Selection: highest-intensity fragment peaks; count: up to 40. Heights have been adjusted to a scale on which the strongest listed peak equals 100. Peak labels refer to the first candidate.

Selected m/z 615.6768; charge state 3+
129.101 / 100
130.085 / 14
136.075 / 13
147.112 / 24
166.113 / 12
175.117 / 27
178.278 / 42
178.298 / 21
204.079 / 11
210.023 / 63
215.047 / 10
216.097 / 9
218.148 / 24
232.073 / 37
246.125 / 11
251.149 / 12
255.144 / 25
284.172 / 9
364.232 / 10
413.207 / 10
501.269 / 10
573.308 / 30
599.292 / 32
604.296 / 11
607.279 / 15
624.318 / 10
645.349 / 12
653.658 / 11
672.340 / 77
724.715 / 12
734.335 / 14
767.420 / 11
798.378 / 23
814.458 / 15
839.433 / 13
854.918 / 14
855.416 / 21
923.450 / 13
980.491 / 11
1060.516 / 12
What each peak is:
y(1) +K	147.112
y(2) +A	218.148
y(6)	645.349
y(8) +GH	839.433
y(1)-H2O	129.101
y(1)-NH3	130.085
Call: KLMHQAALLGHALQDAK - 90%
Mods: none; Molecular formula: C81H137N25O22S; Calculated mass: 1844.0091 Da; Precursor mass error: -0.3 ppm; Intensity explained: 22%; Bond coverage: 4 of 16; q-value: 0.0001; Neutral mass: 1844.009 Da

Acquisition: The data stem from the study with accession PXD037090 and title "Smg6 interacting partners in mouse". Sample source (organism): Mus musculus. Conditions of this sample: material: chromatoid body from testis; genotype: control (Smg6 floxed, Ngn3-Cre negative); extract: DDX4 immunoprecipitation (chromatoid body isolation). Protease for the digest: trypsin. Acquired on LTQ Orbitrap Elite with HCD.